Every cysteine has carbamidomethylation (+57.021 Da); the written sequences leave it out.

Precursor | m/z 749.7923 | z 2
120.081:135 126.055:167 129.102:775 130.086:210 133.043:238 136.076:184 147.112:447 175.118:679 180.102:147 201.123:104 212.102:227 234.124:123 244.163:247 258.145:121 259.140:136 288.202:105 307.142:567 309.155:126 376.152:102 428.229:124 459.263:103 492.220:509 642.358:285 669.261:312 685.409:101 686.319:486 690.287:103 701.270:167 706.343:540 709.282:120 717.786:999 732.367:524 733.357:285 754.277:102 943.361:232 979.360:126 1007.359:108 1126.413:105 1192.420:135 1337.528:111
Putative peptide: PPNFCEM[Oxidation]DGQCK 99%
Mods: oxidation on M7
Chemical formula: C60H91N17O22S3
Mass error: +0.9 ppm
Matched intensity: 52%
Bonds covered: 6 of 11
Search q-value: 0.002
From protein: Antileukoproteinase (SLPI, P03973)
Protein's organism: Homo sapiens
Specificity: one end was not made by the enzyme
Peaks accounted for:
120.081 imm F
129.102 y1-H2O
130.086 y1-NH3
133.043 imm C(cam)
147.112 y1
307.142 y2
309.155 b3
492.220 y4
669.261 y11-CH4SO++
690.287 y6-CH4SO
701.270 y11++
717.786 precursor-CH4SO++
754.277 y6
943.361 b8-CH4SO
979.360 a8
1007.359 b8
1192.420 b10
1337.528 y11-CH4SO

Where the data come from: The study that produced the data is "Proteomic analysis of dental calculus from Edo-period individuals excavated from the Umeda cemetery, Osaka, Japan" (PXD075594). The sample material stems from Homo sapiens. Experimental condition: material: dental calculus (archaeological). The digest was prepared with trypsin. Fragmentation was carried out by HCD, with Q Exactive Plus as the instrument.